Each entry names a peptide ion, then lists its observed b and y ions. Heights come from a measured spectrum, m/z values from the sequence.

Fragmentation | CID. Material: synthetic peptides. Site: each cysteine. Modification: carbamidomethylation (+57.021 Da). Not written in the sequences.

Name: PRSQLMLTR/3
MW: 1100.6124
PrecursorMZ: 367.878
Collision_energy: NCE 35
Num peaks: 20
175.119 3 y1+
195.129 6 y3++
235.130 14 b4++
254.161 4 b2+
260.649 12 y4++
276.167 41 y2+
291.672 25 b5++
317.191 4 y5++
341.193 3 b3+
357.192 31 b6++
389.251 100 y3+
413.734 6 b7++
424.737 2 y7++
464.258 3 b8++
469.252 29 b4+
502.787 6 y8++
520.291 47 y4+
582.336 33 b5+
633.375 3 y5+
713.376 5 b6+

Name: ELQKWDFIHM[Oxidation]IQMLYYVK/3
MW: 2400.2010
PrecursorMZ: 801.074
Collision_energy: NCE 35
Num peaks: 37
246.181 5 y2+
343.200 3 y5++
371.193 8 b3+
400.701 3 b6++
409.245 13 y3+
472.749 8 y7++
474.235 8 b7++
499.287 8 b4+
529.291 5 y8++
530.777 8 b8++
572.308 23 y4+
599.306 23 b9++
602.809 8 y9++
671.338 74 y10++
672.824 36 b10++
685.367 28 b5+
727.880 15 y11++
729.366 18 b11++
793.395 8 b12++
816.432 28 y6+
858.928 64 y13++
915.458 26 b14++
944.491 44 y7+
947.462 10 b7+
951.968 100 y14++
996.989 18 b15++
1016.015 72 y15++
1057.575 41 y8+
1060.546 28 b8+
1078.521 33 b16++
1080.044 21 y16++
1128.055 10 b17++
1136.587 3 y17++
1197.605 3 b9+
1204.610 26 y9+
1341.669 8 y10+
1454.753 5 y11+

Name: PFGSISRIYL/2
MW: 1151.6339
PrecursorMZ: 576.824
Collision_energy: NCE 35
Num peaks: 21
245.128 25 b2+
295.165 22 y2+
302.150 11 b3+
373.203 14 b7++
389.182 11 b4+
408.249 1 y3+
429.745 25 b8++
454.764 7 y8++
502.266 23 b5+
511.277 94 b9++
528.298 2 y9++
564.350 10 y4+
589.298 1 b6+
651.382 38 y5+
745.399 14 b7+
764.466 25 y6+
851.499 12 y7+
858.483 50 b8+
908.520 100 y8+
1021.547 7 b9+
1055.588 16 y9+